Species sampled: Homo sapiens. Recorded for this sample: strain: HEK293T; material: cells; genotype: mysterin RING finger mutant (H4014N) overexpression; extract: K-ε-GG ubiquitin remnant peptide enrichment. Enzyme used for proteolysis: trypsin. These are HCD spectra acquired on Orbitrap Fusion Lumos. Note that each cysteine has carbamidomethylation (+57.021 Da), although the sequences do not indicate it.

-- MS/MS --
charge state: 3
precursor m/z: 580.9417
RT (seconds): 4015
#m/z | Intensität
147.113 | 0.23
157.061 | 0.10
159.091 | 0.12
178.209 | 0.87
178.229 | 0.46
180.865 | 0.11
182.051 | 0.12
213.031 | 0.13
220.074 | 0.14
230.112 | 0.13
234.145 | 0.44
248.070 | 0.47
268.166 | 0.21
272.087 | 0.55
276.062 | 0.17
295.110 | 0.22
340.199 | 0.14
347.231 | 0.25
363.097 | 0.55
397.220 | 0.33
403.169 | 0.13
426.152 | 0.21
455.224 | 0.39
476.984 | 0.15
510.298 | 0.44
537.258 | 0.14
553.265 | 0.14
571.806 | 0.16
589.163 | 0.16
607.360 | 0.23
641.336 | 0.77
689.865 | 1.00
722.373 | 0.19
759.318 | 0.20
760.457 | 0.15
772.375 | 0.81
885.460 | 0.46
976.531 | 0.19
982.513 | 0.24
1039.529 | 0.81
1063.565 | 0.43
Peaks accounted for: y1 = 147.113, y2 = 234.145, y3 = 347.231, y4 = 510.298, y5 = 641.336, y6 = 772.375, y7 = 885.460, y8 = 982.513, y9 = 1039.529, y11++ = 689.865, b2 = 248.070, b3 = 363.097, b6 = 759.318, a2 = 220.074, internal-GPL = 268.166, internal-MY = 295.110, internal-PK[GG] = 340.199, internal-PK[GG]G = 397.220, internal-MMY = 426.152, internal-DPK[GG] = 455.224, internal-PK[GG]GPL = 607.360
Sequences that fit:
1. SCDPK[GG]GPLMMYISK (confidence 0.99)
Monoisotopic mass: 1739.8045 Da | Intensity explained: 65% | Bonds covered: 11 of 13 | Organism: Homo sapiens | Precursor neutral mass: 1739.803 Da